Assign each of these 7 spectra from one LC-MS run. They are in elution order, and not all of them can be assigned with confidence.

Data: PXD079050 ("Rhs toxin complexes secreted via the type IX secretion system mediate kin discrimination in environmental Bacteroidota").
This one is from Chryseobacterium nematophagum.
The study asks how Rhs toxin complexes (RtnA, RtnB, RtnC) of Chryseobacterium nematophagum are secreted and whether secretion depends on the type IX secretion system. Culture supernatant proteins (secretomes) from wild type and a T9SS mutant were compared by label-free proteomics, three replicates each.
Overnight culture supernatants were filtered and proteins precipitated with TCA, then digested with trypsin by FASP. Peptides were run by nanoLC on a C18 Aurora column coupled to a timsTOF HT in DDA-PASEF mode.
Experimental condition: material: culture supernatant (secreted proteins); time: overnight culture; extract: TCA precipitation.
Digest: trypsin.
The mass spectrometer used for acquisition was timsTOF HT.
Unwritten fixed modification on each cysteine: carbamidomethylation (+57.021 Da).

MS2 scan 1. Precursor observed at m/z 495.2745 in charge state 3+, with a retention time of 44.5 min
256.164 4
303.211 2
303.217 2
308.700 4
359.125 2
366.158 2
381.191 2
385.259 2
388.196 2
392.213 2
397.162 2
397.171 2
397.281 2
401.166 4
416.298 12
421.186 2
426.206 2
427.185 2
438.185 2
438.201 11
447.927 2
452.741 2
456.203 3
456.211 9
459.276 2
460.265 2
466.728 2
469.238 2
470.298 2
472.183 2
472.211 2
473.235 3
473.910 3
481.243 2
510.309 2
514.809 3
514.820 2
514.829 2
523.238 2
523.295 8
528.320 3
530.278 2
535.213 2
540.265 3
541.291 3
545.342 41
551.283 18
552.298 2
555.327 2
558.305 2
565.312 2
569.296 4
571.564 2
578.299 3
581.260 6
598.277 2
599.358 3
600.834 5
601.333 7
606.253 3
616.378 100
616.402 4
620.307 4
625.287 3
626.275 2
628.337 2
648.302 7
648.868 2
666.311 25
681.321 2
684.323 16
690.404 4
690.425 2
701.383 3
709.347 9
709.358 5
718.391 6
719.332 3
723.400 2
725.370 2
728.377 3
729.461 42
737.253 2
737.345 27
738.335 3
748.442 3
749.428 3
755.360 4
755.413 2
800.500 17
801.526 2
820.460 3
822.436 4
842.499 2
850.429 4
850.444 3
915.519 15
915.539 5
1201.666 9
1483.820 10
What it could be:
#1 ST(-h2o)LGDIDALAELKR, 0.55
#2 S(-h2o)TLGDIDALAELKR, 0.30
Localization is not certain.
Fragment ions for the leading candidate: 256.16 [a3], 303.21 [y2], 401.17 [int GDID], 416.30 [y3], 438.20 [b5-H2O], 456.21 [b5], 514.81 [y9++], 528.32 [y4-NH3], 545.34 [y4], 551.28 [b6-H2O], 569.30 [b6], 599.36 [y5-NH3], 600.83 [y11++], 601.33 [y11++ isotope], 616.38 [y5], 648.87 [y12-NH3++], 666.31 [b7-H2O], 684.32 [b7], 729.46 [y6], 737.35 [b8-H2O], 755.36 [b8], 800.50 [y7], 850.43 [b9-H2O], 915.52 [y8], 1483.82 [precursor]

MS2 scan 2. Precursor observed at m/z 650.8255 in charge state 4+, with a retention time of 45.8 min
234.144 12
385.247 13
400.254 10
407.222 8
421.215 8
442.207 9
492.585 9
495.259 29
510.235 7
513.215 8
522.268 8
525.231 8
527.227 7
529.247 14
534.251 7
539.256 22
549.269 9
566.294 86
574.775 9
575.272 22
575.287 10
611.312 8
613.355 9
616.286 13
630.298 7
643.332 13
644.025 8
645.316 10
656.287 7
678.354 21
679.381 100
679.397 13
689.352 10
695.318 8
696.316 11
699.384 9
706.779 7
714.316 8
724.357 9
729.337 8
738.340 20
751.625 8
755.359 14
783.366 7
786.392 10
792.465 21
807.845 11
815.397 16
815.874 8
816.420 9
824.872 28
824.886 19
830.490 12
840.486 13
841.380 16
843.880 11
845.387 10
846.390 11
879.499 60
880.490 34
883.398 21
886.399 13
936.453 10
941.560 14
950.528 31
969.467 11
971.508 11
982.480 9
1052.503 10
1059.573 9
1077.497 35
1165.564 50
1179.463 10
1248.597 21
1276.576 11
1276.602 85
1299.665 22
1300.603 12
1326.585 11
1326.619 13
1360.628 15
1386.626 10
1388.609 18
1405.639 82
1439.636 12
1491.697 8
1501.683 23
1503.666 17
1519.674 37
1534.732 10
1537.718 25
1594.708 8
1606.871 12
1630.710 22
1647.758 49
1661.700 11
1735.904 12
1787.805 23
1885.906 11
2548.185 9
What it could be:
#1 SSFLKDHFDAQENQASILANFSK picked at isotope +3, 0.65
#2 SSFLKDHFDAQEN(deam)QASILANFSK picked at isotope +2, 0.20
#3 SSFLKDHFDAQENQ(deam)ASILANFSK picked at isotope +2, 0.10
Either deamidation, or the instrument picked a heavier isotope.
Fragment ions for the leading candidate: 234.14 [y2], 385.25 [int ASIL], 495.26 [y4], 539.26 [b9++], 549.27 [y5-NH3], 566.29 [y5], 574.78 [b10++], 575.27 [b10++ isotope], 630.30 [b11-NH3++], 678.35 [b6], 679.38 [y6], 792.47 [y7], 815.40 [b7], 815.87 [b14-NH3++], 879.50 [y8], 950.53 [y9], 1077.50 [b9], 1248.60 [a11], 1276.60 [b11], 1388.61 [b12-NH3], 1405.64 [b12], 1491.70 [a13], 1501.68 [b13-H2O], 1519.67 [b13], 1630.71 [b14-NH3], 1647.76 [b14], 1787.81 [b16-H2O]

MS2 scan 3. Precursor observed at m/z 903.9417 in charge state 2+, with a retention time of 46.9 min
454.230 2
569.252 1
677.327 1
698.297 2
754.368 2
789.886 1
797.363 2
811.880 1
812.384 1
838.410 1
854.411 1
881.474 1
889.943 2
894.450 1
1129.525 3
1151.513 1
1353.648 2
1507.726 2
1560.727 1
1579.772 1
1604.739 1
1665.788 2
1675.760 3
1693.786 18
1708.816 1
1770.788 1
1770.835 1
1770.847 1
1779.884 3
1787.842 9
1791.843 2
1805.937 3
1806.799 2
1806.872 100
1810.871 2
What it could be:
#1 LN(deam)DNTAADQINFSNLR, 0.35
#2 LNDN(deam)TAADQINFSNLR, 0.05
#3 LNDNTAADQINFSNLR picked at isotope +1, 0.05
#4 LNDNTAADQINFSN(deam)LR, 0.05
Either deamidation, or the instrument picked a heavier isotope.
Fragment ions for the leading candidate: 789.89 [y14++], 1560.73 [y14-H2O], 1675.76 [y15-H2O], 1693.79 [y15], 1806.87 [precursor]

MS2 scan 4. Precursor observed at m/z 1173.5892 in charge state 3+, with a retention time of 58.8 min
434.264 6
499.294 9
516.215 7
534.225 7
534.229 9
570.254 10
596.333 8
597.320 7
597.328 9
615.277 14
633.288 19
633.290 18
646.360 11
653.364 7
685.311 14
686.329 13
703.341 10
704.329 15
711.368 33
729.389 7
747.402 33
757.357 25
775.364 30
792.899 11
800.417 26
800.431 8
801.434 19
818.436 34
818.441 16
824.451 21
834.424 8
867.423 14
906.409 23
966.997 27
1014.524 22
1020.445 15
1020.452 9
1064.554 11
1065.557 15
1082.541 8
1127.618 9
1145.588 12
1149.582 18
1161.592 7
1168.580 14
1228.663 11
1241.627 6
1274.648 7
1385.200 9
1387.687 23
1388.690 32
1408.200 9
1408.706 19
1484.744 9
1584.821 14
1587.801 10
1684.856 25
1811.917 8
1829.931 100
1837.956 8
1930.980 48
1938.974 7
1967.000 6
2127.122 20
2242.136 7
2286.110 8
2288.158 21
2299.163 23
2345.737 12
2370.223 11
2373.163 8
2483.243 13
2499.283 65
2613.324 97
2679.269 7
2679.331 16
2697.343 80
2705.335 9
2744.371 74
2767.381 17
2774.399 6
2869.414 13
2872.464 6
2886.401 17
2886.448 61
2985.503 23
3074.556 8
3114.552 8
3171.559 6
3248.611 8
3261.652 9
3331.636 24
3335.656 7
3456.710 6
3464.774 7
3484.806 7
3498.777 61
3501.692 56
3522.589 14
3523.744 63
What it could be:
#1 SVSMQ(deam)VAAMNPIALDETAVSQETIDKELEIER, 0.55
Fragment ions: 516.22 [b5-H2O], 534.23 [b5], 615.28 [b6-H2O], 633.29 [b6], 704.33 [b7], 757.36 [b8-H2O], 775.36 [b8], 906.41 [b9], 1014.52 [y8-NH3], 1020.45 [b10], 1082.54 [y29+++], 1241.63 [y22-NH3++], 1408.20 [y25++], 1408.71 [y25++ isotope], 1484.74 [y12-H2O], 2499.28 [y22], 2613.32 [y23], 2744.37 [y24], 2869.41 [y26-NH3], 2886.45 [y26], 2985.50 [y27], 3114.55 [y28]

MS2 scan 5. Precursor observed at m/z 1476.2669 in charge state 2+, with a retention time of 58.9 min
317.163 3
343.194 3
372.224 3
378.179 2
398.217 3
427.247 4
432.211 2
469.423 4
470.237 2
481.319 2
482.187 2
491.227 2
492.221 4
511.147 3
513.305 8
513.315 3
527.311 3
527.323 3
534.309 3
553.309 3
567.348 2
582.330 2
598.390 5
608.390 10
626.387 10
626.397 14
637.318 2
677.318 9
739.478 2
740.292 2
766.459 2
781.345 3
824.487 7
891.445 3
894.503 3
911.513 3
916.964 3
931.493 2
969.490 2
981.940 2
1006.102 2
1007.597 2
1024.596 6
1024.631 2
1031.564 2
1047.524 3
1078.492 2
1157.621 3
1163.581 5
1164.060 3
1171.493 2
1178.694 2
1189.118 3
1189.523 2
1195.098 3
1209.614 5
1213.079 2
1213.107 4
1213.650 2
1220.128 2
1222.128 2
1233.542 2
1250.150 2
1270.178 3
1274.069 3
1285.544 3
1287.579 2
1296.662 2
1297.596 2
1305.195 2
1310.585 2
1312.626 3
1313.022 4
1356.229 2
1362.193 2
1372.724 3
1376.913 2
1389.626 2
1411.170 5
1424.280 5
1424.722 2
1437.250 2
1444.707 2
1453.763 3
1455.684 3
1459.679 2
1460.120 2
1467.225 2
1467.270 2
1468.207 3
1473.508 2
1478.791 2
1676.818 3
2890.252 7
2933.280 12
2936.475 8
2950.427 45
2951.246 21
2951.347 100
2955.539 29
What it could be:
#1 LQTLAVPTSIPGVDPSDIVSNAVSVN(deam)SNR, 0.20
#2 LQTLAVPTSIPGVDPSDIVSNAVSVNSN(deam)R, 0.20
Localization is not certain.
Fragment ions for the leading candidate: 343.19 [b3], 491.23 [y4], 527.32 [b5], 598.39 [a6], 626.39 [b6], 677.32 [y6], 824.49 [b8], 894.50 [b9-NH3], 911.51 [b9], 1007.60 [b10-NH3], 1024.60 [b10], 1163.58 [y23++], 1178.69 [b12], 1213.11 [y24++], 1296.66 [y26-NH3++], 1305.20 [y26++], 1444.71 [y14-H2O], 1467.27 [precursor-H2O++]

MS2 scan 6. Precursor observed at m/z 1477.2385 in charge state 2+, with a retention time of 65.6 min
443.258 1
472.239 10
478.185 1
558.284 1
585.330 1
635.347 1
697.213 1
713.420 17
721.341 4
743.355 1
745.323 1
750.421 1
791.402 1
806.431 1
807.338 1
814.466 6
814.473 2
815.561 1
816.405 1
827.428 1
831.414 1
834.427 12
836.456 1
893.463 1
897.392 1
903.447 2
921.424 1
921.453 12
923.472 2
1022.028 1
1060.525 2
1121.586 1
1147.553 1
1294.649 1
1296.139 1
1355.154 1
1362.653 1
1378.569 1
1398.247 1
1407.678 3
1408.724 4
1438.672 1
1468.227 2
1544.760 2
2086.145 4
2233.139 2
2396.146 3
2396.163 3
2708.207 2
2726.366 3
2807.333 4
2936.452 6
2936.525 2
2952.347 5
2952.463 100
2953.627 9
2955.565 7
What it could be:
#1 DILTDYLSPEFIQ(deam)DMQTQTPEQIVK, 0.30
#2 DILTDYLSPEFIQDMQTQ(deam)TPEQIVK, 0.25
#3 DILTDYLSPEFIQDMQ(deam)TQTPEQIVK, 0.25
Localization is not certain.
Fragment ions for the leading candidate: 443.26 [b4], 558.28 [b5], 713.42 [y6], 721.34 [b6], 806.43 [a7], 814.47 [y7], 816.41 [b7-H2O], 834.43 [b7], 893.46 [a8], 903.45 [b8-H2O], 921.45 [b8], 1060.53 [y18++], 1147.55 [b10], 1407.68 [b12], 1468.23 [precursor-H2O++], 2233.14 [y19], 2396.16 [y20], 2807.33 [b24]

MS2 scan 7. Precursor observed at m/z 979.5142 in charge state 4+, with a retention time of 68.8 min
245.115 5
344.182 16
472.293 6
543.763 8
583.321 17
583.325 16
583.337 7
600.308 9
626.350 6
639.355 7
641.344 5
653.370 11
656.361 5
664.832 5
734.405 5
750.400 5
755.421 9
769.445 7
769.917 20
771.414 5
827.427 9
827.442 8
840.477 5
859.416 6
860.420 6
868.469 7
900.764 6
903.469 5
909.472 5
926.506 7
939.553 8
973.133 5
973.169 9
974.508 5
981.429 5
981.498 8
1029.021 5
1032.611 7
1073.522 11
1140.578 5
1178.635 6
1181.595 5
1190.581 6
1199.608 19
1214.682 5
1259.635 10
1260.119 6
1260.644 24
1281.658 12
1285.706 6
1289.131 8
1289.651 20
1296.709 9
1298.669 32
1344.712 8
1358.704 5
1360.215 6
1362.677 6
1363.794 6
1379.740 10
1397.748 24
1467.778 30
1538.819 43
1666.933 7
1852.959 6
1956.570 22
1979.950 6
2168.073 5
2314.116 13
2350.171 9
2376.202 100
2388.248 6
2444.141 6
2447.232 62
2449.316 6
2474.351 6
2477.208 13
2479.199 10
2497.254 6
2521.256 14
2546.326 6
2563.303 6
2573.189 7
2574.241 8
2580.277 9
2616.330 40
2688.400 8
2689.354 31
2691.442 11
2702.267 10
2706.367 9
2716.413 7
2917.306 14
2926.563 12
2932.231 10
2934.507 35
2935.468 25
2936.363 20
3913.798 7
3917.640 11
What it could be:
#1 QN(deam)GKVEFNAPLVVAAPTYNIIDELKAEGDWELLEK, 0.45
#2 QNGKVEFN(deam)APLVVAAPTYNIIDELKAEGDWELLEK, 0.10
Localization is not certain.
Fragment ions for the leading candidate: 543.76 [b10++], 600.31 [b11++], 909.47 [b25+++], 1178.64 [b22++], 1181.60 [b11-H2O], 1199.61 [b11], 1259.64 [y22++], 1281.66 [b12-NH3], 1298.67 [b12], 1358.70 [y24++], 1379.74 [b13-H2O], 1397.75 [b13], 2376.20 [y20], 2447.23 [y21], 2716.41 [y24], 2926.56 [b27]